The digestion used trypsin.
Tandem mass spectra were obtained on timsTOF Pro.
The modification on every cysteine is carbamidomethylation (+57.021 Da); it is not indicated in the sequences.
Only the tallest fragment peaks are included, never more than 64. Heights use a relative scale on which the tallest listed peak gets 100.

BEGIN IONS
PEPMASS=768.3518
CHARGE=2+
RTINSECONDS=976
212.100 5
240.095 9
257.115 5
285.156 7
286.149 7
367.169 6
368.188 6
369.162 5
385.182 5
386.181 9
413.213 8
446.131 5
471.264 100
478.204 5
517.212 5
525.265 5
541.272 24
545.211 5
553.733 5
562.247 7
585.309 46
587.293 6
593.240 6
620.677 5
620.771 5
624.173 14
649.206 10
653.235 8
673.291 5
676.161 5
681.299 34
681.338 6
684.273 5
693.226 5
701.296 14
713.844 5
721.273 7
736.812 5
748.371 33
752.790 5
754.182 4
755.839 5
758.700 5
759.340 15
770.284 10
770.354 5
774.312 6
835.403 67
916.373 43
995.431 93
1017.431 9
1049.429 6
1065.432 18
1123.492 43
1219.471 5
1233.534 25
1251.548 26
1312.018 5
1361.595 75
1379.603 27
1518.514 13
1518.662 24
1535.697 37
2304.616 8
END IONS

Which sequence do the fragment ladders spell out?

The precursor is at m/z 768.3518, its charge is 2+, and its neutral mass is 1534.689 Da.

Take water plus a proton (19.018) as the start and read the y series from the C-terminus:
y(n) 471.264: +452.246 = an open gap
y(n) 585.309: +114.045 = N
y(n) 748.371: +163.062 = Y
y(n) 835.403: +87.032 = S
y(n) 995.431: +160.028 = C(+57.02)
y(n) 1123.492: +128.061 = Q
y(n) 1251.548: +128.056 = Q
y(n) 1379.603: +128.055 = Q
Intact peptide (MH+) less the final y ion: 156.09 = possibly R, or G + V (order not shown)

b series from the N-terminal end, starting value H+ (1.007):
b(n) 285.156: +284.149 = possibly Q + R (order not shown)
b(n) 413.213: +128.057 = Q
b(n) 541.272: +128.059 = Q
b(n) 701.296: +160.024 = C(+57.02)
b(n) 1065.432: +364.136 = an open gap
b(n) 1233.534: +168.102 = possibly A + P (order not shown)
b(n) 1361.595: +128.061 = Q
Step from the final b ion to the whole peptide (MH+ - H2O): 156.09 = R

The steps fix <156.09>QQQCSYN<168.102>QR, where a mass stands for residues that they leave open.

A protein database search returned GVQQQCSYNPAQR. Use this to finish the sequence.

Gap 156.09 -> GV (156.090)
Gap 168.102 -> PA (168.090)
Calculated mass 1534.695 Da; observed 1534.689 Da.

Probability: 99%
Labelled peaks: 285.156 b3 | 286.149 y2-NH3 | 385.182 int QQQ | 413.213 b4 | 471.264 y4 | 541.272 b5 | 545.211 int QQQC | 553.733 y9-NH3++ | 562.247 y9++ | 585.309 y5 | 681.299 y11-H2O++ | 684.273 b6-NH3 | 701.296 b6 | 748.371 y6 | 759.340 parent-H2O++ | 835.403 y7 | 995.431 y8 | 1065.432 b9 | 1123.492 y9 | 1233.534 b11 | 1251.548 y10 | 1361.595 b12 | 1379.603 y11 | 1535.697 parent